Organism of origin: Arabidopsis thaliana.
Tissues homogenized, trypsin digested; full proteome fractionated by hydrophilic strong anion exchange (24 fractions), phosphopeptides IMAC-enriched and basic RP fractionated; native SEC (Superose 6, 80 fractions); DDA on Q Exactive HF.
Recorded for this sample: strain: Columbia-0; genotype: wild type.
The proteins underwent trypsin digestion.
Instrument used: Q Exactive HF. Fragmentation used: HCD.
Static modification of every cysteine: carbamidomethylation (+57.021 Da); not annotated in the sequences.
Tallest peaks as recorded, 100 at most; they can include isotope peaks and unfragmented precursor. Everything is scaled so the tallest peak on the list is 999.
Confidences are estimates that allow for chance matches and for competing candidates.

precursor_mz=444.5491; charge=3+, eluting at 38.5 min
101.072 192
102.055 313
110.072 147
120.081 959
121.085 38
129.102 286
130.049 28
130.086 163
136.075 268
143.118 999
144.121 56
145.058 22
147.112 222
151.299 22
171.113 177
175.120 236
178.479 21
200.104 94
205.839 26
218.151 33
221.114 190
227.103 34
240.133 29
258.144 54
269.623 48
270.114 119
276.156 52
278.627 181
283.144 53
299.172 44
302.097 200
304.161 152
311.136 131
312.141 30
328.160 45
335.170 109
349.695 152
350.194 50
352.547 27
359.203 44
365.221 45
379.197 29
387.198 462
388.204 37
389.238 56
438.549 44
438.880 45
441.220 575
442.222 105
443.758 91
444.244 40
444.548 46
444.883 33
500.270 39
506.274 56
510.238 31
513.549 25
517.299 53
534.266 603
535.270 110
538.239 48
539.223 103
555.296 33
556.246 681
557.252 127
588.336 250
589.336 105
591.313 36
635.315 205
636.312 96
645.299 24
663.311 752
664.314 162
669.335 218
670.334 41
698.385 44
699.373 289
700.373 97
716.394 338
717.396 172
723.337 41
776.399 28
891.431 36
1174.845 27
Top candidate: RTEFELN[Deamidated]HER (99%)
PTMs: deamidation on N7; Theoretical neutral mass: 1330.6266 Da; Precursor mass error: -0.8 ppm; Explained intensity: 57%; Bond coverage: 7 of 9; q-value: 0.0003; Precursor neutral mass: 1330.625 Da
What each peak is: immonium E = 102.055 | immonium H = 110.072 | immonium F = 120.081 | immonium F isotope = 121.085 | y1 = 175.120 | y3 2+ = 221.114 | y4-H2O 2+ = 269.623 | y4-NH3 2+ = 270.114 | y4 2+ = 278.627 | y2 = 304.161 | y5 2+ = 335.170 | a3 = 359.203 | b3 = 387.198 | b3 isotope = 388.204 | precursor-H2O 3+ = 438.549 | precursor-NH3 3+ = 438.880 | y3 = 441.220 | y3 isotope = 442.222 | precursor 3+ = 444.548 | precursor 3+ isotope = 444.883 | a4 = 506.274 | b4 = 534.266 | b4 isotope = 535.270 | y4-H2O = 538.239 | y4-NH3 = 539.223 | y4 = 556.246 | y4 isotope = 557.252 | a5 = 635.315 | a5 isotope = 636.312 | b5-H2O = 645.299 | b5 = 663.311 | b5 isotope = 664.314 | y5 = 669.335 | y5 isotope = 670.334 | b6 = 776.399 | b7 = 891.431